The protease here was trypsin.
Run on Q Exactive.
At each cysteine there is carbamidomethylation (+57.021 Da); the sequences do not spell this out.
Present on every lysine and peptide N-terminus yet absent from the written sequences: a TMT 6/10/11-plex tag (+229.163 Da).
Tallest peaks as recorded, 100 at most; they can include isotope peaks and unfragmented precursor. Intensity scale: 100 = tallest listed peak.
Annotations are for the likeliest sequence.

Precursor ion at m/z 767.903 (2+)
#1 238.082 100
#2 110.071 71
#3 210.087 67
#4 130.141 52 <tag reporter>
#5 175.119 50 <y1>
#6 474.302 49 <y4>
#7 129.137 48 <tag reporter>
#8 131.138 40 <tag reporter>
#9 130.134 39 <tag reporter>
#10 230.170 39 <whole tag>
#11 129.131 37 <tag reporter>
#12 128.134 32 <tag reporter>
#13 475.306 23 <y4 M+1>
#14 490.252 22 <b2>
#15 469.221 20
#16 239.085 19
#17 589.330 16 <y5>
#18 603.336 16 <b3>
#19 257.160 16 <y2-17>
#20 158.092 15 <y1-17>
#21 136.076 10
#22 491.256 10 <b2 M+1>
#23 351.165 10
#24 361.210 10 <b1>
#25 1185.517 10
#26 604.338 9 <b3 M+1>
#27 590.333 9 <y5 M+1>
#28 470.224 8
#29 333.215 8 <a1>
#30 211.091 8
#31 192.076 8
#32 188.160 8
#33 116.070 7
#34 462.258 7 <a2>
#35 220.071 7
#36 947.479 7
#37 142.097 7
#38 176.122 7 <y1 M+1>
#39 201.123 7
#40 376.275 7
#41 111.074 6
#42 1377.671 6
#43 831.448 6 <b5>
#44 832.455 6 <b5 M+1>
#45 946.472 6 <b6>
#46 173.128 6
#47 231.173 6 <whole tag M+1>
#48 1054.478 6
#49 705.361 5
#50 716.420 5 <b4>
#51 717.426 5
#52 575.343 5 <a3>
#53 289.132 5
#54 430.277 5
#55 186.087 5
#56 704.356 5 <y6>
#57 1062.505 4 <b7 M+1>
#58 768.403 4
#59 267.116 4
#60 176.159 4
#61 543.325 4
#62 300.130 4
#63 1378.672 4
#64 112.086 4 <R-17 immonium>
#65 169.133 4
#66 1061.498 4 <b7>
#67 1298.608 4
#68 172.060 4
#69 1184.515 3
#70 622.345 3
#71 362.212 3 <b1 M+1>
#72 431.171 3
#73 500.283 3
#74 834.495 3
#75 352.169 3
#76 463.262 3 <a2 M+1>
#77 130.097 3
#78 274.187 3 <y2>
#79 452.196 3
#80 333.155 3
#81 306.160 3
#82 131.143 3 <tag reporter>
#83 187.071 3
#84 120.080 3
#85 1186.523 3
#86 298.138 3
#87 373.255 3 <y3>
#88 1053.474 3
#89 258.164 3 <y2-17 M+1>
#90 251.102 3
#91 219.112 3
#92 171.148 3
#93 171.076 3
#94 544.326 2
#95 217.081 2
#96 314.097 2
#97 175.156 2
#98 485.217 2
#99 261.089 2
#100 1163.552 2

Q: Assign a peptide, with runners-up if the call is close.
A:
  MELIDDN(deam)TVVR, probability 0.99

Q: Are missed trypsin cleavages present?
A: There are none.

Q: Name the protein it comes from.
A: Epithelial splicing regulatory protein 1 (ESRP1, Q6NXG1), residues 218 to 228.

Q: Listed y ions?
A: y1, y2, y3, y4, y5 and y6.

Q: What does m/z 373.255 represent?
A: m/z 373.255 is assigned as y3, that is, the last 3 residues (VVR), charge 1+.